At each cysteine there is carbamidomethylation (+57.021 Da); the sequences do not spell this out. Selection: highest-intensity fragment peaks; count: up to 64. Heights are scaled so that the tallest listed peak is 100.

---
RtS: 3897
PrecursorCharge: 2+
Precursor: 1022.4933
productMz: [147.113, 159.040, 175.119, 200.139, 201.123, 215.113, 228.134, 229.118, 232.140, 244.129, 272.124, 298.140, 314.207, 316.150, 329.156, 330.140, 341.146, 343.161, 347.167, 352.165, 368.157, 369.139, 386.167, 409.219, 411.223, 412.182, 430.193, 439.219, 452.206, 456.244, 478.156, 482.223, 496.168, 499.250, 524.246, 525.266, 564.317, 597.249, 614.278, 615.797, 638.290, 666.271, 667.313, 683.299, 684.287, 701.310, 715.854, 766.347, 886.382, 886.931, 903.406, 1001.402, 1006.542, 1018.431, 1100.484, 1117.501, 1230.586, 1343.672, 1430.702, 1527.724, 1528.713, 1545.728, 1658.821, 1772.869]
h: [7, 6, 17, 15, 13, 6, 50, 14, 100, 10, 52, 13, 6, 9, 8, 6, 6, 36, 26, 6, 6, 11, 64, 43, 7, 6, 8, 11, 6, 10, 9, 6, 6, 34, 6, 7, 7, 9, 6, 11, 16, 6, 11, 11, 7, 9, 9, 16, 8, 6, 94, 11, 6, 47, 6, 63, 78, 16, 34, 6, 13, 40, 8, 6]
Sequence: [Carbamyl]-DINLDSIIVDHQNDSFR
Estimated probability: 99%
Modifications: carbamylation on the N-terminus
Molecular formula: C86H134N26O32
Protein match: Cytochrome b5 reductase 4 (CYB5R4, Q7L1T6)
Protein positions: 189-205
Species: Homo sapiens
Peak annotations: {"159.040": "b1", "175.119": "y1", "200.139": "internal IN-CO", "201.123": "internal SI", "228.134": "internal IN", "229.118": "internal LD", "244.129": "a2", "272.124": "b2", "298.140": "internal LDS-H2O", "314.207": "internal SII", "316.150": "internal LDS", "343.161": "internal NLD", "368.157": "b3-H2O", "369.139": "b3-NH3", "386.167": "b3", "409.219": "y3", "430.193": "internal NLDS", "456.244": "internal INLD", "482.223": "b4-NH3", "499.250": "b4", "524.246": "y4", "597.249": "b5-NH3", "614.278": "b5", "615.797": "y10++", "638.290": "y5", "683.299": "b6-H2O", "684.287": "b6-NH3", "701.310": "b6", "715.854": "y12++", "766.347": "y6", "886.382": "y7-NH3", "886.931": "y15++", "903.406": "y7", "1001.402": "y8-NH3", "1018.431": "y8", "1100.484": "y9-NH3", "1117.501": "y9", "1230.586": "y10", "1343.672": "y11", "1430.702": "y12", "1527.724": "y13-H2O", "1528.713": "y13-NH3", "1545.728": "y13", "1658.821": "y14", "1772.869": "y15"}

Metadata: Organism of origin: Homo sapiens. Recorded for this sample: clinical group: histologically normal; time: adult; material: CD4+ T cells; extract: basic reversed-phase peptide fractionation; method: basic reversed-phase fractionation, LTQ Orbitrap Elite; fraction: 05. Digest: trypsin. The technique used to fragment the peptides was HCD.